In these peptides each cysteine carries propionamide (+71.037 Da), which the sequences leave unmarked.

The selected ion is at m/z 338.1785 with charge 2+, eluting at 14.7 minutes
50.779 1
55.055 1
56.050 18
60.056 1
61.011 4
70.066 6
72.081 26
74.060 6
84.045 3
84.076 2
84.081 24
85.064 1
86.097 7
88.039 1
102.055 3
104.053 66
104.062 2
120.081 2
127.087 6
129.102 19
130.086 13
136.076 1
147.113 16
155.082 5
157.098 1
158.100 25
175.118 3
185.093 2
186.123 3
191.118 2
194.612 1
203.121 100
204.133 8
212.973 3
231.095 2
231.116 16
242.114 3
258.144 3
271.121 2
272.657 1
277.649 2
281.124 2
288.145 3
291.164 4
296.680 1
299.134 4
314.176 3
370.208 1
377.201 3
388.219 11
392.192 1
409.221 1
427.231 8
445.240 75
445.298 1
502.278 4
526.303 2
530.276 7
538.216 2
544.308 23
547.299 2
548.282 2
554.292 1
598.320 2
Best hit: MVGPSGK, very strong
Mods: none
Chemical formula: C28H50N8O9S
Theoretical neutral mass: 674.3421 Da
Matched intensity: 77%
Neutral mass: 674.342 Da
Residues the ladder does not order: none
Labelled peaks: 70.066: imm P, 72.081: imm V, 84.081: imm K-17, 104.053: imm M, 127.087: internal GP-28, 129.102: y1-18, 130.086: y1-17, 147.113: y1, 155.082: internal GP, 157.098: internal VG, 185.093: internal PS, 186.123: y2-18, 194.612: y4^2+, 203.121: a2, 204.133: y2, 231.116: b2, 242.114: internal GPS, 272.657: y6^2+, 291.164: y3, 299.134: internal GPSG, 370.208: y4-18, 388.219: y4, 427.231: y5-18, 445.240: y5, 526.303: y6-18, 544.308: y6

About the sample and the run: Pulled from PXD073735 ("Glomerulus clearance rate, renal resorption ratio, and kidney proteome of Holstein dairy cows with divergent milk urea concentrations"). The sample is from Bos taurus. Experimental condition: strain: German Holstein; material: kidney cortex and medulla; medium: total mixed ration, 15% crude protein. Digestion enzyme: trypsin. The experiment used Q Exactive HF as its mass spectrometer.